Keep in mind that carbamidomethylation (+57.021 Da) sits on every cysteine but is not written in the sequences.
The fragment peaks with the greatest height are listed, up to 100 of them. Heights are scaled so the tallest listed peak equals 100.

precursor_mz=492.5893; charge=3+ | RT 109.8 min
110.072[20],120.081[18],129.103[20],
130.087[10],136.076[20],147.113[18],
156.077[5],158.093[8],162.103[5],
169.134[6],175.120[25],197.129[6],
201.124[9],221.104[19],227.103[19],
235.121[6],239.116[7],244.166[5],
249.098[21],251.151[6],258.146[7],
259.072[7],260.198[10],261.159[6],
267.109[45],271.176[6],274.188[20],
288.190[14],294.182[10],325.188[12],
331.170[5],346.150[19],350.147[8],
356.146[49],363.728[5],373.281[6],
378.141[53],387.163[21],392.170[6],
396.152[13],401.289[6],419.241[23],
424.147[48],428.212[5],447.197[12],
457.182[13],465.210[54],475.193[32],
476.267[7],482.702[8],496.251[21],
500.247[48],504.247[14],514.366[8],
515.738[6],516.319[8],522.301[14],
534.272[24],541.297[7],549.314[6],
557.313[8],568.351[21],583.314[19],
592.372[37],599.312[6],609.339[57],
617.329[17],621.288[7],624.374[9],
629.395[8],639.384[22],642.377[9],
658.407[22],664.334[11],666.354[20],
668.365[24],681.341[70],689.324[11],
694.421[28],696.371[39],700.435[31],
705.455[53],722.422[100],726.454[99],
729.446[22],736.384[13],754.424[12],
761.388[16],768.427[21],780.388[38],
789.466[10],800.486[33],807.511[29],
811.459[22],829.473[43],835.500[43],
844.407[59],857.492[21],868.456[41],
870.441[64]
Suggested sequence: RDDLPVYLDDVR
Confidence in the match: 90%
Modifications: none
Elemental formula: C64H102N18O22
Calculated monoisotopic mass: 1474.7416 Da
Precursor error: +3.0 ppm
Explained intensity: 12%
Backbone bonds with an ion: 7 of 11
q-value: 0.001
Protein: DNA helicase (BN1205_060010, V4ZAT4)
Peak identities: 136.08 = immonium Y, 158.09 = y1-NH3+, 175.12 = y1+, 274.19 = y2+, 387.16 = b3+, 500.25 = b4+, 504.25 = y4+, 599.31 = y5-H2O+, 617.33 = y5+, 696.37 = b6+, 780.39 = y6+

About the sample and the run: Species listed for the study: Homo sapiens and Toxoplasma gondii RH. Sample details: strain: RH AP2XII-1 mAID / AP2XI-2 mAID; material: infected human foreskin fibroblast cells; genotype: AP2XII-1 and AP2XI-2 conditional double knockdown (auxin-inducible degron); treatment: indole-3-acetic acid (AP2 depletion); time: 48 h; medium: DMEM with 10% fetal bovine serum. Digest: trypsin. Run on Q Exactive HF.